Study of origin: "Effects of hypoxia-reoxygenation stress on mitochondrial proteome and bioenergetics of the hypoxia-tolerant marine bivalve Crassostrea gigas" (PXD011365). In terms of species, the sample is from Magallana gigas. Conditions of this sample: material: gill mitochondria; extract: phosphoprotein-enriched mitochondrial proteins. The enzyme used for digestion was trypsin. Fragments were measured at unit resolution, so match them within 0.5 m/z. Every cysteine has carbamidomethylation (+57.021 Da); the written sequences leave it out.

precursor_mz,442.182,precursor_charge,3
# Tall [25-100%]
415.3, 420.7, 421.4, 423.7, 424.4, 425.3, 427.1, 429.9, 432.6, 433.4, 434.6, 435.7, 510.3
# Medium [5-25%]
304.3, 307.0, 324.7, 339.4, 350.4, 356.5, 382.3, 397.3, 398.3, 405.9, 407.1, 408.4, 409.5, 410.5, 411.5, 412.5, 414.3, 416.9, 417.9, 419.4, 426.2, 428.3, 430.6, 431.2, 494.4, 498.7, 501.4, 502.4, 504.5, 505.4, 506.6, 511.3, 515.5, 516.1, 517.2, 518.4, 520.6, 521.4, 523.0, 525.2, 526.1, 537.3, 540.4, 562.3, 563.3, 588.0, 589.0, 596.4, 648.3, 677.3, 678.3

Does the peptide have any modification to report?
Yes: oxidation on M1.

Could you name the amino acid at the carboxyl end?
R, arginine.

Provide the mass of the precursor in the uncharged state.
Using (m/z − 1.00728) × 3, the mass is 1323.524 Da.

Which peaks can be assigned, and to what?
y2 at 304.3 | b5²⁺ at 324.7 | y5²⁺ at 339.4 | b6²⁺ at 382.3 | y3 at 433.4 | y8²⁺ at 525.2 | y4 at 562.3 | y4 iso1 at 563.3 | b5 at 648.3 | y5 at 677.3 | y5 iso1 at 678.3

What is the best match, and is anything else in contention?
M[Oxidation]KDEQDEEER (99%)

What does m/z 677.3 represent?
You are looking at y5 at m/z 677.3, which corresponds to the last 5 residues (DEEER), charge 1+.